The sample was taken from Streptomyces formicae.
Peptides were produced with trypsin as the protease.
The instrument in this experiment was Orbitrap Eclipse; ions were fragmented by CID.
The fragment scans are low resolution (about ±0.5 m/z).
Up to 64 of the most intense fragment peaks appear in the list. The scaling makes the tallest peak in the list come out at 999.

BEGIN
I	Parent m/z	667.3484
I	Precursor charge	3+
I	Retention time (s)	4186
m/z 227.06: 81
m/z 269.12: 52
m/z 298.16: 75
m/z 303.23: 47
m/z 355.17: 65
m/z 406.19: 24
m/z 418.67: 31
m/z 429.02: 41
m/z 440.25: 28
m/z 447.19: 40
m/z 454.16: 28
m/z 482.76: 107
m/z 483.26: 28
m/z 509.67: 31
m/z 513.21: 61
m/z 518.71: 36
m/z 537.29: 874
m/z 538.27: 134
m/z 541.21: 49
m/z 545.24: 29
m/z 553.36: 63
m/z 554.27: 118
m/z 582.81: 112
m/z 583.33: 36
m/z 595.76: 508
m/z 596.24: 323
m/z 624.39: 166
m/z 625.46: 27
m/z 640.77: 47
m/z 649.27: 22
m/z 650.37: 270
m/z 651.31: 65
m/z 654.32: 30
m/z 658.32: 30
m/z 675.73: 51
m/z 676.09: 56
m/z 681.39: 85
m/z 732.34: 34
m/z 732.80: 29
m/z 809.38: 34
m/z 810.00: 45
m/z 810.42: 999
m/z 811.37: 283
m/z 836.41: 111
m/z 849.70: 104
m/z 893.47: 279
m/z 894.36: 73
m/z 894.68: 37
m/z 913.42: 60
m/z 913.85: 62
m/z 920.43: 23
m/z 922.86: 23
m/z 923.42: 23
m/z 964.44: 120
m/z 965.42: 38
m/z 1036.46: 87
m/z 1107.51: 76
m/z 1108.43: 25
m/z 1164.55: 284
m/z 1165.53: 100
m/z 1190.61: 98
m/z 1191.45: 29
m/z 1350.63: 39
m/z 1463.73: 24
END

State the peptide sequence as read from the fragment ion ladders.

Since the precursor at m/z 667.3484 has charge 3+, its neutral mass is 1999.023 Da.

From the C-terminus, the y series, with water plus one proton (19.018) as its origin:
y2 303.23: +284.21 = a gap that fits F + H, or H + M(+15.99), or Q + R (order open)
y3 440.25: +137.02 = H
y4 537.29: +97.04 = P
y5 650.37: +113.08 = L/I
y6 836.41: +186.04 = W
y7 893.47: +57.06 = G
y8 964.44: +70.97 = A
y10 1190.61: +226.17 = a gap that fits E + P, or L/I + L/I (order open)
From the last y ion to the whole peptide (MH+): 809.42 = an unresolved gap

Stepping through the b ions from the N-terminus, beginning from a proton (1.007):
b1 406.19: +405.18 = T with the terminal +304.21
b2 553.36: +147.17 = F
b3 624.39: +71.03 = A
b4 681.39: +57.00 = G
b5 810.42: +129.03 = E
b7 1036.46: +226.04 = a gap that fits E + P, or L/I + L/I (order open)
b8 1107.51: +71.05 = A
b9 1164.55: +57.04 = G
b10 1350.63: +186.08 = W
b11 1463.73: +113.10 = L/I

These singly charged ions give only part of the sequence: [+304.2071]-TFAGE(226.04 Da)AGWLPH(284.21 Da). L is written for L/I.

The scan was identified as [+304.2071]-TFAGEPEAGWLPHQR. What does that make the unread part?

226.04 = PE (calculated 226.095)
284.21 = QR (calculated 284.160)
Peptide mass: 1999.024 Da (calculated).

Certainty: 99%
Fragment matches:
269.12	y4++
303.23	y2
406.19	b1
440.25	y3
447.19	y7++
482.76	y8++
518.71	b7++
537.29	y4
538.27	y4 iso1
545.24	b8-H2O++
553.36	b2
554.27	b8++
582.81	b9++
595.76	y10++
624.39	b3
625.46	b3 iso1
650.37	y5
675.73	b10++
681.39	b4
732.34	b11++
810.42	b5
811.37	b5 iso1
836.41	y6
849.70	b13++
893.47	y7
894.36	y7 iso1
913.42	b14++
964.44	y8
965.42	y8 iso1
1036.46	b7
1107.51	b8
1108.43	b8 iso1
1164.55	b9
1165.53	b9 iso1
1190.61	y10
1191.45	y10 iso1
1350.63	b10
1463.73	b11